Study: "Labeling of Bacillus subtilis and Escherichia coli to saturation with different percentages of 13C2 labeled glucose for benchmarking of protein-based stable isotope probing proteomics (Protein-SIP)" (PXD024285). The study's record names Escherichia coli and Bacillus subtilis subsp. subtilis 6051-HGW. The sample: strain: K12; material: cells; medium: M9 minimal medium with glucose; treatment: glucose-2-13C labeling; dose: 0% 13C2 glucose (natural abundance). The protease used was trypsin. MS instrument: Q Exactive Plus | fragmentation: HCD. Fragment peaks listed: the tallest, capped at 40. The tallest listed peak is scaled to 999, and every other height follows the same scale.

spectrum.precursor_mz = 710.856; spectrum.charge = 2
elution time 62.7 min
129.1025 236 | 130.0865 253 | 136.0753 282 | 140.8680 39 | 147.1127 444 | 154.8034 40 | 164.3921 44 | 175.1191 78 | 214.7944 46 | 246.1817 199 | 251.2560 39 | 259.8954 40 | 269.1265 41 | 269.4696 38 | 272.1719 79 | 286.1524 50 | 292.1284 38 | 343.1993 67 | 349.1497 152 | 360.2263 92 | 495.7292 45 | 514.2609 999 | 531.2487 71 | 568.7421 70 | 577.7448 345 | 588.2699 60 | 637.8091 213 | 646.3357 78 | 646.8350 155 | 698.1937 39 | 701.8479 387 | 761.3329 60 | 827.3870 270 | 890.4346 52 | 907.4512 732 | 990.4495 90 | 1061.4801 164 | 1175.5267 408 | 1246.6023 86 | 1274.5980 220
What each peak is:
- 147.1127: y1
- 246.1817: y2
- 360.2263: y3
- 907.4512: y8
- 646.3357: y11++
- 286.1524: b2
- 514.2609: b4
- 827.3870: b7
- 990.4495: b8
- 495.7292: b8++
- 1061.4801: b9
- 531.2487: b9++
- 1175.5267: b10
- 588.2699: b10++
- 1274.5980: b11
- 637.8091: b11++
- 129.1025: y1-H2O
- 130.0865: y1-NH3
- 343.1993: y3-NH3
- 890.4346: y8-NH3
- 269.1265: b2-NH3
- 1246.6023: a11
- 701.8479: precursor-H2O++
- 349.1497: int YAN
- 136.0753: imm(Y)
Best candidate: ERLDPSEYANVK - 99%
Modified residues: none | Monoisotopic mass: 1419.6994 Da | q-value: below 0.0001 | Protein match: Aspartate carbamoyltransferase catalytic subunit (pyrB, P0A788) | Protein positions: 234-245 | Species: Escherichia coli